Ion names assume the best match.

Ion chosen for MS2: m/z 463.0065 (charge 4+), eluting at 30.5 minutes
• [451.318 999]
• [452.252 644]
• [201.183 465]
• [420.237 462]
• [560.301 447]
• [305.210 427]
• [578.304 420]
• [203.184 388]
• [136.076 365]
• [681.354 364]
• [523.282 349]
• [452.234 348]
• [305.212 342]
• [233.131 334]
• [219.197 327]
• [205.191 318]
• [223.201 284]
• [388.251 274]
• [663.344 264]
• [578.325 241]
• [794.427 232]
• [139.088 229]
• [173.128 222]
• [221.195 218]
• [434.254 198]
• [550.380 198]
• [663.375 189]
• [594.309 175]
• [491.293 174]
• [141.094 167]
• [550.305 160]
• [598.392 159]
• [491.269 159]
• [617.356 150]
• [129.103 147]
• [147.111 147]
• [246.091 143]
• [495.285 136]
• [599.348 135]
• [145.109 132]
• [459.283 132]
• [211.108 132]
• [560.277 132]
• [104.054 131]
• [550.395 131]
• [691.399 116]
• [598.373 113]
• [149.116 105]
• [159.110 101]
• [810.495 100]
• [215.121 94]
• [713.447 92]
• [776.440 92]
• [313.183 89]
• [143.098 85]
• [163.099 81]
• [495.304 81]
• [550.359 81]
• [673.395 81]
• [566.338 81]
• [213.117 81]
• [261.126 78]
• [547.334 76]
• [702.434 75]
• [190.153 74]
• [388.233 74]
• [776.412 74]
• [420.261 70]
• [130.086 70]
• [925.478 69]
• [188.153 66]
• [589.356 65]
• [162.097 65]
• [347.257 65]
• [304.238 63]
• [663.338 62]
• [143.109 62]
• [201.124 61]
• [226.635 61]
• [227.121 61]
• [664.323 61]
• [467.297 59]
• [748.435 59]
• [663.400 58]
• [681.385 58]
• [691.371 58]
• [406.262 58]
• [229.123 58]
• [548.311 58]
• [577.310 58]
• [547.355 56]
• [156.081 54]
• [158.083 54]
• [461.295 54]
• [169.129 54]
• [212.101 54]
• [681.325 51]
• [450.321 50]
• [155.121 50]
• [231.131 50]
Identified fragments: {"y1": 451.318, "y2": 550.380, "y3": 713.447, "y4": 810.495, "b1": 452.252, "b2": 523.282, "b4": 681.354, "b5": 794.427, "b6": 925.478, "b2-CH4SO": 459.283, "b4-CH4SO": 617.356, "b4-H2O": 663.344, "b5-H2O": 776.440, "a2": 495.285, "immonium M": 104.054, "immonium Y": 136.076, "cleaved tag": 305.212}
Top hit: [+304.2054]-M[+15.9949]AASIMNPYVK[+304.2054] (99%)
Share of listed intensity explained: 29%
Source protein: ATP synthase peripheral stalk subunit OSCP, mitochondrial (ATP5PO, A0ABI7YNG7)
Position in protein: 74-84
Taxon: Felis catus

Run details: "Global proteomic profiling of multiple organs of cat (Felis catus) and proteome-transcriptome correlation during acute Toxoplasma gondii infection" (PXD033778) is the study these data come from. Species: Felis catus. Sample conditions: time: 7 days post-infection. Peptides were produced with trypsin as the protease. Acquisition was done on TripleTOF 5600.